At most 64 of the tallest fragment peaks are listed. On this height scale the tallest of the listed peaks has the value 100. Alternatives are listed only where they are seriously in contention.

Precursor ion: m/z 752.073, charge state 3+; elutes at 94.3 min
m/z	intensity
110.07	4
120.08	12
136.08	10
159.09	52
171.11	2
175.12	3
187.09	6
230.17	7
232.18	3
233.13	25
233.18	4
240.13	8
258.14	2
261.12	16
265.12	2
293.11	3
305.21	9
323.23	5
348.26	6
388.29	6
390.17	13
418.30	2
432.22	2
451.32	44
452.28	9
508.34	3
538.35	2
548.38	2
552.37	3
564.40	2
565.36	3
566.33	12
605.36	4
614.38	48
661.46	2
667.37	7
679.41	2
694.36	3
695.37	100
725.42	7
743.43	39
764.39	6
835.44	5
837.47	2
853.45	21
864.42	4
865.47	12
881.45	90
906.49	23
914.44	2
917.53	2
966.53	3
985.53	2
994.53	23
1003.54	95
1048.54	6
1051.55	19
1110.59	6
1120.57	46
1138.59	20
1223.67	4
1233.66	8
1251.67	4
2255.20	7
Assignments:
- y1 +K[TMTpro], 451.32
- y2 +Y, 614.38
- y3 +E, 743.43
- y4 +Y, 906.49
- y5 +P, 1003.54
- b1 +[TMTpro]-F, 452.28
- b2 +N, 566.33
- b3 +E, 695.37
- b4 +W, 881.45
- b5 +L, 994.53
- b6 +G, 1051.55
- b7 +S, 1138.59
- b8 +L, 1251.67
- y3-H2O, 725.42
- y5-H2O, 985.53
- b4-NH3, 864.42
- b7-H2O, 1120.57
- b8-H2O, 1233.66
- a3, 667.37
- a4, 853.45
- a5, 966.53
- a7, 1110.59
- a8, 1223.67
- internal-LG, 171.11
- internal-PY-CO, 233.13
- internal-LGS-H2O, 240.13
- internal-LGS, 258.14
- internal-PY, 261.12
- internal-YE-CO, 265.12
- internal-YE, 293.11
- internal-PYE, 390.17
- immonium F, 120.08
- immonium Y, 136.08
- immonium W, 159.09
- cleaved tag, 305.21
Leading candidate: [TMTpro]-FNEWLGSLPYEYK[TMTpro], 99%
Chemical formula: C96[13C]14H158N18[15N]4O28
Share of listed intensity explained: 87%
Backbone bonds with an ion: 12 of 12
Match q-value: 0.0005
Organism: Rattus norvegicus
Order not shown by the fragments: none

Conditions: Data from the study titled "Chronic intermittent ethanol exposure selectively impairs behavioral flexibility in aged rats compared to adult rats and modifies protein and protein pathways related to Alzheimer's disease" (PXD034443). Sample: Rattus norvegicus. Experimental condition: material: hippocampus; time: aged (70 weeks old at start); tmt mix: ethanol gavage and water gavage rats; fraction: 13. Proteins were digested with trypsin. Data were collected on Q Exactive HF.